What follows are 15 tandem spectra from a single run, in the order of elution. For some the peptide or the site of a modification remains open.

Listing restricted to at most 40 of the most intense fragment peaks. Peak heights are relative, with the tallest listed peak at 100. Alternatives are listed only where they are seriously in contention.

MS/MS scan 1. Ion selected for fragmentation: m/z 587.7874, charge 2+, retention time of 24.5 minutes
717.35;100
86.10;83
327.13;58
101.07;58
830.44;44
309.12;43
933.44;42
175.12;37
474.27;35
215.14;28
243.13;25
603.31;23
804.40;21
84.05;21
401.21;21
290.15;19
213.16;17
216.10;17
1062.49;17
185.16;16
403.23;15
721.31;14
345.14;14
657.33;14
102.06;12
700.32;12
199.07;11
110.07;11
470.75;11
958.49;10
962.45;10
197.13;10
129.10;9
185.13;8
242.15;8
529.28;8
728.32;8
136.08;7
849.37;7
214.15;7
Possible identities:
#1 ESQINEAIDR (99%)
Formula: C47H79N15O20
Stretches of unproven order: E1-S2
Peak labels:
* 175.12 = y1
* 290.15 = y2
* 403.23 = y3
* 474.27 = y4
* 603.31 = y5
* 717.35 = y6
* 830.44 = y7
* 958.49 = y8
* 345.14 = b3
* 700.32 = y6-NH3
* 470.75 = y8-H2O 2+
* 199.07 = b2-H2O
* 327.13 = b3-H2O
* 102.06 = a1
* 185.13 = internal AI
* 214.15 = internal QI-CO
* 216.10 = internal SQ
* 242.15 = internal QI
* 84.05 = imm E-H2O
* 86.10 = imm L/I
* 101.07 = imm Q

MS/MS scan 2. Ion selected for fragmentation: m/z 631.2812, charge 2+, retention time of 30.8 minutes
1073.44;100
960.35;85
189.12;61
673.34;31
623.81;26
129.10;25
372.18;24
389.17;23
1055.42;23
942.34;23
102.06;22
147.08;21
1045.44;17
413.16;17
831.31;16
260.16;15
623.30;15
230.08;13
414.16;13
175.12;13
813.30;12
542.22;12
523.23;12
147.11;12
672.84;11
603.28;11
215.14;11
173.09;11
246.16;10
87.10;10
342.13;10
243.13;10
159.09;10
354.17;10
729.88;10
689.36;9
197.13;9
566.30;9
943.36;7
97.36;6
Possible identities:
#1 EADERDDELLG (90%)
Formula: C50H80N14O24
Stretches of unproven order: E1-D7, L10-G11
Peak labels:
* 189.12 = y2
* 831.31 = b7
* 960.35 = b8
* 1073.44 = b9
* 813.30 = b7-H2O
* 942.34 = b8-H2O
* 1055.42 = b9-H2O
* 102.06 = a1
* 173.09 = a2
* 1045.44 = a9
* 215.14 = internal EL-CO
* 243.13 = internal EL

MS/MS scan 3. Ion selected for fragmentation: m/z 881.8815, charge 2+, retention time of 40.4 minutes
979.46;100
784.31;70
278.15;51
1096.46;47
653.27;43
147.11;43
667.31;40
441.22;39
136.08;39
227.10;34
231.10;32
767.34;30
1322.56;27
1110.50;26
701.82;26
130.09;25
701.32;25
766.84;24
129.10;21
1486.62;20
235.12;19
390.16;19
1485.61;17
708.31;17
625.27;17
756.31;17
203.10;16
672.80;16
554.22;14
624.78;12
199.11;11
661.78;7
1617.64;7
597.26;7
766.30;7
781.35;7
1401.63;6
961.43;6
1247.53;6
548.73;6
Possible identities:
#1 TEMGPHMPTNPEYMK (99%)
Formula: C75H115N19O24S3
Stretches of unproven order: T1-E2, P5-H6, P8-T9
Peak labels:
* 147.11 = y1
* 278.15 = y2
* 441.22 = y3
* 667.31 = y5
* 781.35 = y6
* 979.46 = y8
* 1110.50 = y9
* 672.80 = y11 2+
* 1401.63 = y12
* 701.32 = y12 2+
* 766.84 = y13 2+
* 231.10 = b2
* 653.27 = b6
* 784.31 = b7
* 1096.46 = b10
* 548.73 = b10 2+
* 597.26 = b11 2+
* 1322.56 = b12
* 661.78 = b12 2+
* 1485.61 = b13
* 129.10 = y1-H2O
* 130.09 = y1-NH3
* 766.30 = b7-H2O
* 203.10 = a2
* 625.27 = a6
* 199.11 = internal PT
* 227.10 = internal PE
* 235.12 = internal PH
* 390.16 = internal PEY
* 136.08 = imm Y
* 701.82 = y12 2+ isotope
* 767.34 = y13 2+ isotope
* 1486.62 = b13 isotope

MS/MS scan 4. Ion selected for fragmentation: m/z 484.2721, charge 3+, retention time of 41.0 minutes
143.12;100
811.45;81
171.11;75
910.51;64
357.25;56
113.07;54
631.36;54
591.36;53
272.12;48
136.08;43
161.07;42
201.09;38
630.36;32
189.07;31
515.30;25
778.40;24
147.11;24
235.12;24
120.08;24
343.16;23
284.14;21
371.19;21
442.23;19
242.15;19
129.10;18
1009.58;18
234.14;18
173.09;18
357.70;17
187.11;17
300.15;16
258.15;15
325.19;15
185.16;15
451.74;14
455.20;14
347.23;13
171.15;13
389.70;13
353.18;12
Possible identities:
#1 VAEAAVVGYPHPLK (99%)
Formula: C68H107N17O18
Stretches of unproven order: V1-A2, G8-Y9, P10-H11, P12-L13
Peak labels:
* 147.11 = y1
* 357.25 = y3
* 591.36 = y5
* 811.45 = y7
* 910.51 = y8
* 1009.58 = y9
* 171.11 = b2
* 300.15 = b3
* 371.19 = b4
* 442.23 = b5
* 129.10 = y1-H2O
* 353.18 = b4-H2O
* 143.12 = a2
* 173.09 = internal AE-CO
* 201.09 = internal AE
* 235.12 = internal PH
* 242.15 = internal AAV
* 272.12 = internal AEA
* 343.16 = internal AEAA
* 455.20 = internal GYPH
* 136.08 = imm Y

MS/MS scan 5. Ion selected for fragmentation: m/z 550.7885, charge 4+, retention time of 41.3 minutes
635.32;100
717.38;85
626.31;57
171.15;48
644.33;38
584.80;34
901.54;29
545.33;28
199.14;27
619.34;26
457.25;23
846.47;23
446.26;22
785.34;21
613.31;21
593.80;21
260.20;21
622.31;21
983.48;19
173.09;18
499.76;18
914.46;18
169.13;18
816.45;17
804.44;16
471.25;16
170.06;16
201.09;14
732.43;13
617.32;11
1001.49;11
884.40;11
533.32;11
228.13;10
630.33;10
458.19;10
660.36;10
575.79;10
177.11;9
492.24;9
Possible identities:
#1 RISYVNAHGTSTPVGDVGEIK (99%)
Formula: C95H154N28O32
Stretches of unproven order: R1-A7, T10-S11, G18-E19, I20-K21
Peak labels:
* 260.20 = y2
* 446.26 = y4
* 545.33 = y5
* 660.36 = y6
* 717.38 = y7
* 816.45 = y8
* 457.25 = y9 2+
* 630.33 = y13 2+
* 804.44 = b7
* 471.25 = b8 2+
* 499.76 = b9 2+
* 593.80 = b11 2+
* 644.33 = b12 2+
* 584.80 = b11-H2O 2+
* 635.32 = b12-H2O 2+

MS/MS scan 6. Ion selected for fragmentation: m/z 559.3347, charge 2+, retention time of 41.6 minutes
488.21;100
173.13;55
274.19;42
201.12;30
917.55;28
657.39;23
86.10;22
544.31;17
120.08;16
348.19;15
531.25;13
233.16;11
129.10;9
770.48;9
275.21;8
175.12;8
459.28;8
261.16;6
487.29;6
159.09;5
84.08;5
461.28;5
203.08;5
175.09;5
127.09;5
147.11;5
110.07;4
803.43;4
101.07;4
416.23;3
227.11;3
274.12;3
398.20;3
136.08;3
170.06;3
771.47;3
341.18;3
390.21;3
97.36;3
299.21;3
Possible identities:
#1 TVFIIGPDKK (99%)
Formula: C53H88N12O14
Stretches of unproven order: T1-V2, P7-D8
Peak labels:
* 147.11 = y1
* 275.21 = y2
* 487.29 = y4
* 544.31 = y5
* 657.39 = y6
* 770.48 = y7
* 917.55 = y8
* 459.28 = y8 2+
* 201.12 = b2
* 348.19 = b3
* 461.28 = b4
* 129.10 = y1-H2O
* 173.13 = a2
* 233.16 = internal FI-CO
* 261.16 = internal FI
* 341.18 = internal PDK
* 398.20 = internal GPDK
* 84.08 = imm K-NH3
* 86.10 = imm L/I
* 120.08 = imm F

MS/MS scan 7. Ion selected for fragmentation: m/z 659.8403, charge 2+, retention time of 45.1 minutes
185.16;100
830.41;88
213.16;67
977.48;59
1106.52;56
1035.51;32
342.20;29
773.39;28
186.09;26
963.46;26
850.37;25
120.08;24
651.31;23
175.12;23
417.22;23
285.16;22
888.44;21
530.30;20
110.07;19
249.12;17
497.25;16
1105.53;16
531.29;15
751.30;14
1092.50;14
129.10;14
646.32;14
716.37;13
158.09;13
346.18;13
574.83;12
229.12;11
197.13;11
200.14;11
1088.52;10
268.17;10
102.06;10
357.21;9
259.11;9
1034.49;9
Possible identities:
#1 LVEFGGGEIANGR (99%)
Formula: C57H91N17O19
Stretches of unproven order: L1-V2, G7-E8, N11-G12
Peak labels:
* 175.12 = y1
* 346.18 = y3
* 417.22 = y4
* 530.30 = y5
* 716.37 = y7
* 773.39 = y8
* 830.41 = y9
* 977.48 = y10
* 1106.52 = y11
* 213.16 = b2
* 342.20 = b3
* 158.09 = y1-NH3
* 185.16 = a2
* 186.09 = internal AN
* 229.12 = internal VE
* 102.06 = imm E
* 120.08 = imm F

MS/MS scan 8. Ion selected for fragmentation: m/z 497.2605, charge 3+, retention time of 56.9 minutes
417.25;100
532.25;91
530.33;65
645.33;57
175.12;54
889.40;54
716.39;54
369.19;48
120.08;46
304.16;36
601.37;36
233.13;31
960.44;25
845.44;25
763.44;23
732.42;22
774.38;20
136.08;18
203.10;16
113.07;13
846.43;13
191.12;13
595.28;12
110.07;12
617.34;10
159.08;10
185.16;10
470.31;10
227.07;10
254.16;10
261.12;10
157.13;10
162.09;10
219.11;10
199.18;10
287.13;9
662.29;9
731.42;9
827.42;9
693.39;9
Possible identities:
#1 RPDYLEDALIER (99%)
Formula: C65H104N18O22
Stretches of unproven order: R1-P2
Peak labels:
* 175.12 = y1
* 304.16 = y2
* 417.25 = y3
* 530.33 = y4
* 601.37 = y5
* 716.39 = y6
* 845.44 = y7
* 254.16 = b2
* 369.19 = b3
* 532.25 = b4
* 645.33 = b5
* 774.38 = b6
* 889.40 = b7
* 960.44 = b8
* 287.13 = y2-NH3
* 827.42 = y7-H2O
* 617.34 = a5
* 136.08 = imm Y

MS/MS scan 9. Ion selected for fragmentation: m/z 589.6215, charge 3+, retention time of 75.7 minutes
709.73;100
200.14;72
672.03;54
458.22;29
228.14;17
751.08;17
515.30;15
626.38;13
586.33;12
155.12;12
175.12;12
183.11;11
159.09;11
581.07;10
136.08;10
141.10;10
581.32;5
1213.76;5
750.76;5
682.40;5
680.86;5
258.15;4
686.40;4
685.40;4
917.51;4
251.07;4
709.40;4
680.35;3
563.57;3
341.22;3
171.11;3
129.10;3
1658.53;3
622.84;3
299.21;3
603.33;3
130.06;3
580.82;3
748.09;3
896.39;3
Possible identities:
#1 YDNFIGGEWVAPVSGR (90%)
Formula: C81H115N21O24
Stretches of unproven order: Y1-E8, P12-G15
Peak labels:
* 175.12 = y1
* 515.30 = y5
* 258.15 = y5 2+
* 586.33 = y6
* 685.40 = y7
* 896.39 = b8
* 136.08 = imm Y
* 159.09 = imm W

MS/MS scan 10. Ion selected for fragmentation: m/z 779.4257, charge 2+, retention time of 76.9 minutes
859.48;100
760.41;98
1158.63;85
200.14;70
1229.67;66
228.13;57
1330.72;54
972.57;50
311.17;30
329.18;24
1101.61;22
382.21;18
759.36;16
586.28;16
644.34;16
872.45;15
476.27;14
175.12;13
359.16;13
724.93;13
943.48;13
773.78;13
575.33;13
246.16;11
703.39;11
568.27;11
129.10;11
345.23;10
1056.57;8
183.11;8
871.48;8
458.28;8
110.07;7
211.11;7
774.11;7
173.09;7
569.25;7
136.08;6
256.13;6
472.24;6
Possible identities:
#1 NLTAGEIVGQVMVAR (99%)
Formula: C66H116N20O21S
Stretches of unproven order: N1-L2
Peak labels:
* 175.12 = y1
* 246.16 = y2
* 345.23 = y3
* 476.27 = y4
* 575.33 = y5
* 703.39 = y6
* 760.41 = y7
* 859.48 = y8
* 972.57 = y9
* 1101.61 = y10
* 1158.63 = y11
* 1229.67 = y12
* 1330.72 = y13
* 228.13 = b2
* 329.18 = b3
* 586.28 = b6
* 211.11 = b2-NH3
* 311.17 = b3-H2O
* 382.21 = b4-H2O
* 568.27 = b6-H2O
* 200.14 = a2
* 173.09 = internal TA
* 359.16 = internal TAGE
Apparently also in the isolation window: SPAATAGLKPGDVILAIDGEPVSR, 3+, precursor 778.76. Ions: b3 256.13, y6 644.34, y7 759.36, y8 872.45, y9 943.48, y10 1056.57

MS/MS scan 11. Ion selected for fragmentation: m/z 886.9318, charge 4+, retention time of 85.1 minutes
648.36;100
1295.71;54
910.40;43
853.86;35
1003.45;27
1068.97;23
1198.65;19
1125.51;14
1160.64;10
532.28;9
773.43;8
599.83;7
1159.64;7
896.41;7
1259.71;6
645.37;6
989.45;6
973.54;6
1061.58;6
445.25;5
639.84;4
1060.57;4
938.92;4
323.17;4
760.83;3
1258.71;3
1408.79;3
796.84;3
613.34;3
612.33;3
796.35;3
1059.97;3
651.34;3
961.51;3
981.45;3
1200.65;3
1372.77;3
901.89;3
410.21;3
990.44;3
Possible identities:
#1 GGPMTSGHASHQSGLDADIWMLPPQSLQLSAAQR (90%)
Formula: C151H238N46O49S2
Stretches of unproven order: G1-D16, A17-D18, P24-Q25, S26-L27, A31-R34
Peak labels:
* 445.25 = y4
* 532.28 = y5
* 645.37 = y6
* 773.43 = y7
* 973.54 = y9
* 1198.65 = y11
* 599.83 = y11 2+
* 1295.71 = y12
* 648.36 = y12 2+
* 1408.79 = y13
* 760.83 = b16 2+
* 853.86 = b18 2+
* 910.40 = b19 2+
* 1003.45 = b20 2+
* 1068.97 = b21 2+
* 1125.51 = b22 2+
* 639.84 = y12-NH3 2+
* 901.89 = b19-NH3 2+
* 1059.97 = b21-H2O 2+
* 323.17 = internal PPQ
* 410.21 = internal PPQS
* 651.34 = internal PPQSLQ

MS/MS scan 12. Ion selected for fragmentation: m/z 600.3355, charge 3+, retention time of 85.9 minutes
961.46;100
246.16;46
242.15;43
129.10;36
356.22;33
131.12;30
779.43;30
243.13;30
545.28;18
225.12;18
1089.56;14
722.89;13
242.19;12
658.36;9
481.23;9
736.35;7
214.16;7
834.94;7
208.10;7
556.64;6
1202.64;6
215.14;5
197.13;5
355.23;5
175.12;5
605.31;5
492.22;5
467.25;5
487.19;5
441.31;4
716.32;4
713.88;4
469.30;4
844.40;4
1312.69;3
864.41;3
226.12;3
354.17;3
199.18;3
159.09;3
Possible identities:
#1 LQLELLKPQMIMDAR (99%)
Formula: C79H139N21O22S2
Stretches of unproven order: L1-Q2, M12-D13
Peak labels:
* 175.12 = y1
* 246.16 = y2
* 492.22 = y4
* 605.31 = y5
* 736.35 = y6
* 864.41 = y7
* 961.46 = y8
* 481.23 = y8 2+
* 1089.56 = y9
* 545.28 = y9 2+
* 1202.64 = y10
* 658.36 = y11 2+
* 722.89 = y12 2+
* 779.43 = y13 2+
* 242.15 = b2
* 355.23 = b3
* 713.88 = y12-H2O 2+
* 834.94 = y14-NH3 2+
* 225.12 = b2-NH3
* 467.25 = b4-NH3
* 214.16 = a2
* 215.14 = internal LE-CO
* 226.12 = internal PQ
* 242.19 = internal LK
* 243.13 = internal LE
* 356.22 = internal LEL
* 469.30 = internal LELL
* 716.32 = internal PQMIMD

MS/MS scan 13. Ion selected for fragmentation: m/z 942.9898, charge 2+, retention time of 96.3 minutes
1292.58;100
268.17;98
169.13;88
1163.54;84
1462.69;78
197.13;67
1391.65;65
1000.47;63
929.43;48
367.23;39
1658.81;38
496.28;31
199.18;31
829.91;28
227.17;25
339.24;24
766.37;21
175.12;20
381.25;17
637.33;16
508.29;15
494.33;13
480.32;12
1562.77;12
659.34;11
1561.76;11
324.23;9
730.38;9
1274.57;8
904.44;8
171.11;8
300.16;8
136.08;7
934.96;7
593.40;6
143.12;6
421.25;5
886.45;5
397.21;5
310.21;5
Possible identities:
#1 LLPVAVEYAYEESFVR (99%)
Formula: C89H133N19O26
Stretches of unproven order: F14-V15
Peak labels:
* 175.12 = y1
* 421.25 = y3
* 508.29 = y4
* 637.33 = y5
* 766.37 = y6
* 929.43 = y7
* 1000.47 = y8
* 1163.54 = y9
* 1292.58 = y10
* 1391.65 = y11
* 1462.69 = y12
* 1561.76 = y13
* 1658.81 = y14
* 829.91 = y14 2+
* 886.45 = y15 2+
* 227.17 = b2
* 324.23 = b3
* 494.33 = b5
* 593.40 = b6
* 1274.57 = y10-H2O
* 199.18 = a2
* 143.12 = internal VA-CO
* 169.13 = internal PV-CO
* 171.11 = internal VA
* 197.13 = internal PV
* 268.17 = internal PVA
* 300.16 = internal AVE
* 310.21 = internal LPV
* 367.23 = internal PVAV
* 381.25 = internal LPVA
* 496.28 = internal PVAVE
* 659.34 = internal PVAVEY
* 136.08 = imm Y

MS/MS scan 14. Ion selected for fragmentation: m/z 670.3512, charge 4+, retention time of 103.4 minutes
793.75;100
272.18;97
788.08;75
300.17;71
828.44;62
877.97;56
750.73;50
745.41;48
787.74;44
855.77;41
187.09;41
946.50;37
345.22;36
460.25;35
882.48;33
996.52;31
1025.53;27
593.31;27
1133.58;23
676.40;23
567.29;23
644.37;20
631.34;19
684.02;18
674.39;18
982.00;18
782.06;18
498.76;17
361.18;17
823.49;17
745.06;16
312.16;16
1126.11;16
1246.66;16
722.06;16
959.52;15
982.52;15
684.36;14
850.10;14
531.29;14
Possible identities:
#1 LWESLSAHVYVFLHNHTLADVAR (99%)
Formula: C124H184N34O33
Stretches of unproven order: S4-L5, Y10-F12, V21-R23
Peak labels:
* 345.22 = y3
* 460.25 = y4
* 531.29 = y5
* 644.37 = y6
* 745.41 = y7
* 882.48 = y8
* 996.52 = y9
* 498.76 = y9 2+
* 1133.58 = y10
* 567.29 = y10 2+
* 1246.66 = y11
* 828.44 = y14 2+
* 877.97 = y15 2+
* 946.50 = y16 2+
* 631.34 = y16 3+
* 982.00 = y17 2+
* 1025.53 = y18 2+
* 684.02 = y18 3+
* 750.73 = y20 3+
* 793.75 = y21 3+
* 855.77 = y22 3+
* 300.17 = b2
* 272.18 = a2

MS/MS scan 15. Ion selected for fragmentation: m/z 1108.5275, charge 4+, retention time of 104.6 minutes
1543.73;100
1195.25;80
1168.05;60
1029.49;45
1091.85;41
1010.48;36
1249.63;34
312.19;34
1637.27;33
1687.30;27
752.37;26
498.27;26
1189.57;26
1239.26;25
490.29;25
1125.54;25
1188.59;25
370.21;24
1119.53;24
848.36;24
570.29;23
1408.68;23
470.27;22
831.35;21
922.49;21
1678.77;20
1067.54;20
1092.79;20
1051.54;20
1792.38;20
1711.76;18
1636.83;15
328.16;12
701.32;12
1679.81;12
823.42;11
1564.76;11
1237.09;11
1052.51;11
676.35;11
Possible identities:
#1 LNAAAEMM[+15.9949]PITWPEFGALHPFAPEDQAAGYHEVFADLTEK (80%)
#2 LNAAAEM[+15.9949]MPITWPEFGALHPFAPEDQAAGYHEVFADLTEK (5%)
Peak labels under the best match:
* 490.29 = y4
* 676.35 = y6
* 823.42 = y7
* 922.49 = y8
* 1051.54 = y9
* 1188.59 = y10
* 1408.68 = y12
* 1010.48 = y18 2+
* 1119.53 = y20 2+
* 1168.05 = y21 2+
* 1543.73 = y28 2+
* 1029.49 = y28 3+
* 1687.30 = y30 2+
* 1792.38 = y32 2+
* 1195.25 = y32 3+
* 370.21 = b4
* 570.29 = b6
* 701.32 = b7
* 848.36 = b8
* 1678.77 = y30-NH3 2+
* 831.35 = b8-NH3
* 312.19 = internal PIT
* 328.16 = internal NAAA
* 498.27 = internal PITW

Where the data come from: Taxonomy: Paracoccus denitrificans SD1. The study asks which enzymes let Paracoccus denitrificans grow on the PET monomer ethylene glycol. Label-free whole-cell proteomics compared cells grown on ethylene glycol with cells grown on glyoxylate, and also profiled laboratory-evolved strains grown on ethylene glycol. The digestion used trypsin. The mass spectrometer used was Orbitrap Exploris 480, with HCD as the fragmentation method.